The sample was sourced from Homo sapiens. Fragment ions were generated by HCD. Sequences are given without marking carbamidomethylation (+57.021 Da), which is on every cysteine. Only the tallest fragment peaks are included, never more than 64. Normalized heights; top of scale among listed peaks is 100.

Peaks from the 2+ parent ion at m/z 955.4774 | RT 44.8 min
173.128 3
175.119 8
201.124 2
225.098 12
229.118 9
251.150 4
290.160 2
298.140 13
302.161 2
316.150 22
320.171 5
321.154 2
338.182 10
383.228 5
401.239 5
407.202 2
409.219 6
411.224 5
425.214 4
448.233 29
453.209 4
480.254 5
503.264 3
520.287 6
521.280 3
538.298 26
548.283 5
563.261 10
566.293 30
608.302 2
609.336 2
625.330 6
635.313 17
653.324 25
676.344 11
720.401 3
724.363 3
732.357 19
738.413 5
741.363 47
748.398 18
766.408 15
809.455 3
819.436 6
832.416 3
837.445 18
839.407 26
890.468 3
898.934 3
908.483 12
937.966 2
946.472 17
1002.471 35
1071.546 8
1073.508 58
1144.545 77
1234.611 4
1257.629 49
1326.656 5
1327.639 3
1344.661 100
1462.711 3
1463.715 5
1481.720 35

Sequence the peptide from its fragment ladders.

Precursor m/z 955.4774 at 2+ works out to 1908.940 Da neutral mass.

y series | from C-terminus | start H2O + H+ (19.018):
y1 175.119: +156.101 = R
y3 448.233: +273.114 = possibly C(+57.02) + L/I, or S + W
y4 563.261: +115.028 = D
y5 676.344: +113.083 = L/I
y6 839.407: +163.063 = Y
y7 1002.471: +163.064 = Y
y8 1073.508: +71.037 = A
y9 1144.545: +71.037 = A
y10 1257.629: +113.084 = L/I
y11 1344.661: +87.032 = S
y12 1481.720: +137.059 = H
Going from the last y ion to the whole peptide (MH+): 428.23 = a stretch that the mass alone does not identify

The b series is read from the N-terminus and starts from a proton (1.007):
b2 229.118: +228.111 = possibly D + L/I, or E + V, or M + P
b3 316.150: +87.032 = S
b5 566.293: +250.143 = possibly H + L/I
b6 653.324: +87.031 = S
b7 766.408: +113.084 = L/I
b8 837.445: +71.037 = A
b9 908.483: +71.038 = A
b10 1071.546: +163.063 = Y
b11 1234.611: +163.065 = Y
b13 1462.711: +228.100 = possibly D + L/I, or E + V, or M + P, or N + N
From the end of the b ladder to the whole peptide (MH+, less water): 429.23 = a stretch that the mass alone does not identify

Given the precursor mass, the b ion at 316.150 and the y ion at 1481.720 break bonds that are 113.08 apart: L/I

That gives [gap 228.111]SLHSLAAYYLD[gap 273.114]R; these steps do not settle the rest. Read L as L or I.

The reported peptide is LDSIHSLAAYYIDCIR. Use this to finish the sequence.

LD accounts for the 228.111 gap (calc. 228.111).
C(cam)I accounts for the 273.114 gap (calc. 273.115).
Whole peptide: calculated 1908.940 Da, measured 1908.940.

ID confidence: 99%
Annotation: 175.119 is y1 +R; 448.233 is y3 +CI; 563.261 is y4 +D; 676.344 is y5 +I; 839.407 is y6 +Y; 1002.471 is y7 +Y; 1073.508 is y8 +A; 1144.545 is y9 +A; 1257.629 is y10 +L; 1344.661 is y11 +S; 1481.720 is y12 +H; 741.363 is y12(2+); 898.934 is y15(2+) +DSI; 229.118 is b2 +LD; 316.150 is b3 +S; 566.293 is b5 +IH; 653.324 is b6 +S; 766.408 is b7 +L; 837.445 is b8 +A; 908.483 is b9 +A; 1071.546 is b10 +Y; 1234.611 is b11 +Y; 1462.711 is b13 +ID; 1326.656 is y11-H2O; 1327.639 is y11-NH3; 1463.715 is y12-H2O; 732.357 is y12-H2O(2+); 832.416 is y14-H2O(2+); 298.140 is b3-H2O; 411.224 is b4-H2O; 548.283 is b5-H2O; 635.313 is b6-H2O; 748.398 is b7-H2O; 819.436 is b8-H2O; 890.468 is b9-H2O; 201.124 is a2; 538.298 is a5; 625.330 is a6; 738.413 is a7; 809.455 is a8; 946.472 is precursor-H2O(2+); 225.098 is internal-HS; 251.150 is internal-IH; 320.171 is internal-SIH-H2O; 338.182 is internal-SIH; 409.219 is internal-HSLA; 425.214 is internal-SIHS; 453.209 is internal-DSIH